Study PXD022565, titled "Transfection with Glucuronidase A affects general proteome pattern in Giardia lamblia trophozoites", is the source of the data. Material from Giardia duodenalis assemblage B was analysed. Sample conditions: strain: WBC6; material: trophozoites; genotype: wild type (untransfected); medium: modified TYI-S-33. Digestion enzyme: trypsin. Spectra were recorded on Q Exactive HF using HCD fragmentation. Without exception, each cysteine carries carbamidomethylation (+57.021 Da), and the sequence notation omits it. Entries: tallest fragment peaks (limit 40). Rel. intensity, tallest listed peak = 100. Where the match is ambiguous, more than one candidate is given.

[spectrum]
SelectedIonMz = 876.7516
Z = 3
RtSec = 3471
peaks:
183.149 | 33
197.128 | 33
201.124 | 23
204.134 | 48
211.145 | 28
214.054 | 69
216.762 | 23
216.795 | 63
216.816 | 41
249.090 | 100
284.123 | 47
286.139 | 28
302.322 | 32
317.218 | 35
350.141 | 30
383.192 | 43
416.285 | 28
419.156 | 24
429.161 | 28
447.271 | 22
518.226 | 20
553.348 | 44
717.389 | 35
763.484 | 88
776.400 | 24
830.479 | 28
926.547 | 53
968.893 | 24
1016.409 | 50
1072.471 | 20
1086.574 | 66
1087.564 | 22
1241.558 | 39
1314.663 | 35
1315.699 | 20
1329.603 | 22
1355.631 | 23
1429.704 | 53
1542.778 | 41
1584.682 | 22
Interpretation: TM[Oxidation]TSVYNCILDDICYPIHVIGK [0.99]
Monoisotopic mass: 2627.2434 Da; Share of listed intensity explained: 54%; Bond coverage: 13 of 21; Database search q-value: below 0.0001; Order not fixed by the main ion series: T1-M2, S4-I9, D12-I13, P16-I17
Matched peaks: 249.090 -> b(2), 763.484 -> y(7), 1086.574 -> y(9), 1429.704 -> y(12), 926.547 -> y(8), 204.134 -> y(2), 553.348 -> y(5), 1542.778 -> y(13), 1241.558 -> b(21)++, 317.218 -> y(3), 1314.663 -> y(11), 183.149 -> int. PI-CO, 350.141 -> b(3), 286.139 -> b(3)-CH4SO, 416.285 -> y(4), 211.145 -> int. PI, 419.156 -> b(4)-H2O, 447.271 -> int. PIHV, 518.226 -> b(5)-H2O